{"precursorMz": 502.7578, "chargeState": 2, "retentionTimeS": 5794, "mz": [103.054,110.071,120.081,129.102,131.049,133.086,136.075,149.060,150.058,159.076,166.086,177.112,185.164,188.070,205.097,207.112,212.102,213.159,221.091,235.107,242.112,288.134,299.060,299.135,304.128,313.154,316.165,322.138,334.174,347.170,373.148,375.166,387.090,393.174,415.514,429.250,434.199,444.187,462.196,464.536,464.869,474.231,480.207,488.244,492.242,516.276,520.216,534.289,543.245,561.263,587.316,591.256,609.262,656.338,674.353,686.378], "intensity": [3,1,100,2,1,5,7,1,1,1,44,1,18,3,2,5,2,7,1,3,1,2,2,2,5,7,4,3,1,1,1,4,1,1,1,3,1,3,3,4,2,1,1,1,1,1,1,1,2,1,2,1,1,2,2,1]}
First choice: VIYGTASFF
Estimated probability: 99%
Monoisotopic mass: 1003.5015 Da
Precursor error: -0.4 ppm
Intensity explained: 75%
Protein match: Myelin proteolipid protein (PLP1, P60201)
Protein positions: 71-79
Measured neutral mass: 1003.501 Da
Peak labels:
immonium F 120.081
y1 166.086
a2 185.164
immonium Y 136.075
b2 213.159
y2 313.154
int YGT-H2O 304.128
int SF-CO 207.112
int YGT 322.138
int SF 235.107
b7-H2O 674.353
b6-H2O 587.316
int YGTA 393.174
int YG 221.091
int IYG 334.174
b5-H2O 516.276
b5 534.289
int GT 159.076

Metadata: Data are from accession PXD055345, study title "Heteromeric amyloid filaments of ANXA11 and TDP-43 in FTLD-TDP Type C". This sample is of Homo sapiens origin. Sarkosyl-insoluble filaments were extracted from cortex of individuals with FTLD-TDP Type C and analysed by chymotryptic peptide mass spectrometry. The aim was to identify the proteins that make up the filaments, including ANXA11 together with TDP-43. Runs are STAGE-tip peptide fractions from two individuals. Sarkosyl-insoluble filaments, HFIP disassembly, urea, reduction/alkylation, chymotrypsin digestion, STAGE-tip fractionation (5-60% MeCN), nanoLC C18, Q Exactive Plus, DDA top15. The digesting enzyme was chymotrypsin. Measured on Q Exactive Plus (HCD).